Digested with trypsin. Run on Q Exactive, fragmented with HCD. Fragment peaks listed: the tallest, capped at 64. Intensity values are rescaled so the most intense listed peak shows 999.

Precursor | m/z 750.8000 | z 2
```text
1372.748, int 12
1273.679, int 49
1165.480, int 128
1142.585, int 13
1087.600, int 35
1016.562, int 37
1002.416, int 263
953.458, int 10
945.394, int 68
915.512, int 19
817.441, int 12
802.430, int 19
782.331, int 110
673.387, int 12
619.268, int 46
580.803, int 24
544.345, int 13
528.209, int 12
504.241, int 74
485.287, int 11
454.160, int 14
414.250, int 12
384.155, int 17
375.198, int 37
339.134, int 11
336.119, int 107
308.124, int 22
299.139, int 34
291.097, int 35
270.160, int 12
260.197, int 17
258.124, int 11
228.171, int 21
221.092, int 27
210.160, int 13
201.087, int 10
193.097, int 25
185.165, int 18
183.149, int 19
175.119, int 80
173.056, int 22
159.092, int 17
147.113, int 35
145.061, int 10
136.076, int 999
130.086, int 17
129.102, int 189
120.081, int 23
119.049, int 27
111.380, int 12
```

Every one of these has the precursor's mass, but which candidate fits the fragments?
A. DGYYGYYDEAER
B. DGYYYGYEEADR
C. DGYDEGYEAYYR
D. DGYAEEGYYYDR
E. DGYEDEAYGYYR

A = DGYYGYYDEAER. A count of matched b and y ions gives 10 for A, 7 for B, 4 for C, 4 for D and 4 for E.

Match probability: 99%
Annotation: 136.076: immonium Y; 145.061: a2; 173.056: b2; 175.119: y1; 193.097: internal GY-CO; 201.087: internal EA; 221.092: internal GY; 308.124: a3; 336.119: b3; 375.198: y3; 384.155: internal GYY; 504.241: y4; 619.268: y5; 782.331: y6; 945.394: y7; 1002.416: y8; 1165.480: y9